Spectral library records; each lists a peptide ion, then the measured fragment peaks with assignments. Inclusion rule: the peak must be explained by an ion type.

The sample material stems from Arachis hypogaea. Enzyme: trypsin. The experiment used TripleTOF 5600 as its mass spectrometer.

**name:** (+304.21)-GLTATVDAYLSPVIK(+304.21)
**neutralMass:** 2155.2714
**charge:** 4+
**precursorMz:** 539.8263
# m/z  I  Annotation
136.077  822  immonium Y
185.093  76  int. SP
215.104  82  int. VD
305.212  236  cleaved tag
350.137  111  int. DAY
362.234  777  b1
447.317  185  a2
451.320  1000  y1
475.315  671  b2
558.353  242  b3-H2O
564.405  645  y2
576.365  177  b3
647.404  243  b4
663.468  98  y3
730.442  116  b5-H2O
748.442  79  b5
760.529  283  y4
847.567  158  y5
944.540  169  b7-H2O
962.545  167  b7
1015.574  84  b8-H2O
1033.581  108  b8
Confidence: very high